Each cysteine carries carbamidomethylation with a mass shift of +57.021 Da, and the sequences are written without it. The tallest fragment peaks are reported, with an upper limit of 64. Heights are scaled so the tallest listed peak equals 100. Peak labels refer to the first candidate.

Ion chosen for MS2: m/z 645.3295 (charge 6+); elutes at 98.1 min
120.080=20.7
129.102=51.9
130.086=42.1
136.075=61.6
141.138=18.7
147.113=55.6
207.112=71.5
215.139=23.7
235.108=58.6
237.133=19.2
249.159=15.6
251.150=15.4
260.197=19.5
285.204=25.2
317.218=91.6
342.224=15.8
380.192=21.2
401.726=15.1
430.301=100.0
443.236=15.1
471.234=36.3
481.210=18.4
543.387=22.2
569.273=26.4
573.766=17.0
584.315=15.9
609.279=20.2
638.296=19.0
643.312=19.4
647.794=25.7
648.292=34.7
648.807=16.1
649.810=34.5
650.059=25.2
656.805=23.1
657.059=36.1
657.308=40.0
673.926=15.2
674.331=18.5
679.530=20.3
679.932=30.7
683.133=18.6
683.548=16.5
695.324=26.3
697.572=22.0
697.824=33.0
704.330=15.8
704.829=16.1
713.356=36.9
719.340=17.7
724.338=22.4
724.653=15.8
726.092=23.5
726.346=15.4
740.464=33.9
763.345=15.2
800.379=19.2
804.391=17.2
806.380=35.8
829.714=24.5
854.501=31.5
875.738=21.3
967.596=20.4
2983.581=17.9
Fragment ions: 120.080 Imm-F; 129.102 y1-H2O+; 130.086 y1-NH3+; 136.075 Imm-Y; 147.113 y1+; 207.112 a2+; 235.108 b2+; 237.133 int(VH); 251.150 int(HL); 260.197 y2+; 317.218 y3+; 342.224 y7++; 380.192 int(HLE); 430.301 y4+; 443.236 a4+; 471.234 b4+; 543.387 y5+; 584.315 b5+; 647.794 b11++; 648.292 b11++ isotope; 695.324 b12-H2O++; 704.330 b12++; 704.829 b12++ isotope; 713.356 b6+; 740.464 y8+; 763.345 b20+++; 829.714 b22+++; 854.501 y9+; 967.596 y10+
Best candidate: SFVHLEPMSHELPCGHTQTVQAHYILNGGT[Dehydrated]LLGLK (0.85)
Modifications: dehydration on T30; Elemental formula: C173H268N48O49S2; Monoisotopic mass: 3865.9396 Da; Protein: Alpha-2-macroglobulin (A2M, P01023); Location: 457-491; Protein's organism: Homo sapiens; Measured neutral mass: 3865.933 Da

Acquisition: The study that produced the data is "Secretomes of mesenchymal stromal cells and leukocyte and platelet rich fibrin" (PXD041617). Source organism: Homo sapiens. Experimental condition: material: L-PRF conditioned medium; extract: conditioned medium, 3 kDa ultrafiltration. Digestion protease: trypsin. The mass spectrometer used was LTQ Orbitrap Elite, with HCD as the fragmentation method.